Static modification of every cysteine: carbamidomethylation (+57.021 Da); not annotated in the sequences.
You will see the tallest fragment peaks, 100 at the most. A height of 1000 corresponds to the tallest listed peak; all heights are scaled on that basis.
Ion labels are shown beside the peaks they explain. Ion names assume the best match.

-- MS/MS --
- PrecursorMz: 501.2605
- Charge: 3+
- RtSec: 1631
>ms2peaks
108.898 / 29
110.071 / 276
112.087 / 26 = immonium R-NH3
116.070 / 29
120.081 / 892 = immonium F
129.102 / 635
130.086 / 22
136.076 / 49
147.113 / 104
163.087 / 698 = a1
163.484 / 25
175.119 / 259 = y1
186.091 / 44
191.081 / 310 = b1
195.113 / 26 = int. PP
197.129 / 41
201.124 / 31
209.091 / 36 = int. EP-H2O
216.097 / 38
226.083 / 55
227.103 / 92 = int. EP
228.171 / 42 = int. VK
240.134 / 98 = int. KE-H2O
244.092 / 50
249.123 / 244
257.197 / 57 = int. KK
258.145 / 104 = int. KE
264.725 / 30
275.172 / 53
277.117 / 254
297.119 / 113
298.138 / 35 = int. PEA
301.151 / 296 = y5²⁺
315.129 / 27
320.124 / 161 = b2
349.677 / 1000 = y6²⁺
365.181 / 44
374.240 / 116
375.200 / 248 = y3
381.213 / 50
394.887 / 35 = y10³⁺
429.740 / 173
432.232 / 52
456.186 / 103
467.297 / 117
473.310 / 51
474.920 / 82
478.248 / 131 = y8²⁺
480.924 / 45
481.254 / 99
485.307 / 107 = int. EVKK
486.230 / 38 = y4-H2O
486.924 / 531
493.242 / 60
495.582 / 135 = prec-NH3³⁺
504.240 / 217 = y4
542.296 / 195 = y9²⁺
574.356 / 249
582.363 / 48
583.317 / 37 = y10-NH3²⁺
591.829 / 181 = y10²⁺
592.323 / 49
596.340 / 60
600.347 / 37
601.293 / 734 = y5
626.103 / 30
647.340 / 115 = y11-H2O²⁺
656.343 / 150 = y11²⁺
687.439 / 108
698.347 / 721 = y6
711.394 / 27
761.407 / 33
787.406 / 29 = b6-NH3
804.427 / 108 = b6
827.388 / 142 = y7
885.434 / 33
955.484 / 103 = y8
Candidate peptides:
1) (carb)-FEVKKEPPEAER (0.99)
Modified residues: carbamylation on the N-terminus | Elemental formula: C66H104N18O22 | Precursor mass error: +1.6 ppm | Source protein: Transcription factor MafA (MAFA, Q8NHW3) | Residues: 29-40 | Taxon: Homo sapiens | Observed mass: 1500.760 Da

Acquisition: The sample derives from Homo sapiens. The enzyme used for digestion was trypsin. Ion dissociation was performed by HCD.